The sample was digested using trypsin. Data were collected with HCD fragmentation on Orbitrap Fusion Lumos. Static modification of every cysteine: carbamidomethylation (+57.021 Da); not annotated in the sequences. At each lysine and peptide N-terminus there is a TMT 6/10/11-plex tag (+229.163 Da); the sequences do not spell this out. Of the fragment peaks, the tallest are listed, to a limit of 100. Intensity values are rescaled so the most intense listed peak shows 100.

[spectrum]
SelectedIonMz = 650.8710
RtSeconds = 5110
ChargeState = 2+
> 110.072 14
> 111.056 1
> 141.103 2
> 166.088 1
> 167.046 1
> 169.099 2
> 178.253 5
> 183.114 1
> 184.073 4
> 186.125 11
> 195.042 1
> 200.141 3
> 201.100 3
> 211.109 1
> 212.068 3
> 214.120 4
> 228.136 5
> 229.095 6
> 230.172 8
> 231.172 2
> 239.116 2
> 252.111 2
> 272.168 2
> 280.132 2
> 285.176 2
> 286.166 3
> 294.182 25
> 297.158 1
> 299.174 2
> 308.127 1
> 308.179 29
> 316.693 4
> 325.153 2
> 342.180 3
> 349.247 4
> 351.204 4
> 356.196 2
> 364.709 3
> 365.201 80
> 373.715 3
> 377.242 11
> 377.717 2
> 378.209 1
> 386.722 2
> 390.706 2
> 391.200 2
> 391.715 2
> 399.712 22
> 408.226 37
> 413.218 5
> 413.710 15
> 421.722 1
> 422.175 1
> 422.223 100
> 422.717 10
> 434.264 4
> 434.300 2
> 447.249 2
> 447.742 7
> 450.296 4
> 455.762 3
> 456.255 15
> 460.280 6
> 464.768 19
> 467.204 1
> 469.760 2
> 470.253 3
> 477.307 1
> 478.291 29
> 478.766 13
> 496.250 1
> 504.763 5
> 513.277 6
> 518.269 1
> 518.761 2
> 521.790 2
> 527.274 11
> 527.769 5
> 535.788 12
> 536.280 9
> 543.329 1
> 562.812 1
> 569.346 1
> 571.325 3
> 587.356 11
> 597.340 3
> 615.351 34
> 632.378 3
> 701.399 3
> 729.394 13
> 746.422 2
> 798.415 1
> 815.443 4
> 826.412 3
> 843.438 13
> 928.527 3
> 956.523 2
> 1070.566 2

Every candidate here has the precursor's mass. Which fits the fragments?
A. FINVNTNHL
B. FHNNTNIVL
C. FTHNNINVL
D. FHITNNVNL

It is C, FTHNNINVL.

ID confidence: 0.99
Explained peaks:
110.072 → H immonium
186.125 → int(NV-CO)
200.141 → int(NI-CO)
201.100 → int(NN-CO)
214.120 → int(NV)
228.136 → int(NI)
229.095 → int(NN)
230.172 → intact tag
231.172 → y2
239.116 → int(TH)
252.111 → int(HN)
342.180 → int(NNI)
349.247 → a1
356.196 → b4-H2O++
365.201 → b4++
377.242 → b1
413.218 → b5-H2O++
413.710 → b5-NH3++
422.223 → b5++
450.296 → a2
460.280 → b2-H2O
467.204 → int(THNN)
469.760 → b6-H2O++
470.253 → b6-NH3++
478.291 → b2
478.766 → b6++
527.274 → b7-NH3++
535.788 → b7++
587.356 → a3
597.340 → b3-H2O
615.351 → b3
701.399 → a4
729.394 → b4
815.443 → a5
826.412 → b5-NH3
843.438 → b5
928.527 → a6
956.523 → b6
1070.566 → b7